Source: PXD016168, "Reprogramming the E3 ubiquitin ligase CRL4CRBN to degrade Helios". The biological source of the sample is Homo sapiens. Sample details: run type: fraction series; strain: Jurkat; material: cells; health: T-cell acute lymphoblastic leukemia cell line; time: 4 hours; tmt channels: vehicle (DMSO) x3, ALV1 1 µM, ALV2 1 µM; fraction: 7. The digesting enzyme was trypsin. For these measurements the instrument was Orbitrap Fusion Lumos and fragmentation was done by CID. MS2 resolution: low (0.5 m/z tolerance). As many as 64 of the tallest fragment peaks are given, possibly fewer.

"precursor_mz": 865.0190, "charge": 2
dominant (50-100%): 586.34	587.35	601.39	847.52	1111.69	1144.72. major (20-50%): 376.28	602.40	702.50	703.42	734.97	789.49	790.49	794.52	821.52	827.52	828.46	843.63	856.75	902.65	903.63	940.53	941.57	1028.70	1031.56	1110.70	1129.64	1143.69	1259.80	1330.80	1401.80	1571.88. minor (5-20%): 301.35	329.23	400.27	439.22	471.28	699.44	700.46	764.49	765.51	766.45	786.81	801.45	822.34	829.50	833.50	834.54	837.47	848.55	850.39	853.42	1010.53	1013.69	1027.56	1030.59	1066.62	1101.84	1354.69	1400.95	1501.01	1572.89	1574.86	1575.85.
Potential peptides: {"(tmt)-VAADLQLSTPQK(tmt)": "99%"}
Monoisotopic mass: 1728.0187 Da
Precursor error: +2.7 ppm
Intensity explained: 35%
Backbone bonds with an ion: 10 of 11
Source protein: Zinc finger protein 644 (ZNF644, Q9H582)
Location: 157-168
Organism: Homo sapiens
Observed mass: 1728.023 Da
Order taken from the database: P10-Q11
Interpreted peaks: 301.35 a1, 329.23 b1, 376.28 y1, 400.27 b2, 471.28 b3, 586.34 b4, 601.39 y3, 602.40 y3 M+1, 699.44 b5, 702.50 y4, 789.49 y5, 827.52 b6, 902.65 y6, 940.53 b7, 1010.53 b8-NH3, 1027.56 b8, 1030.59 y7, 1110.70 b9-H2O, 1143.69 y8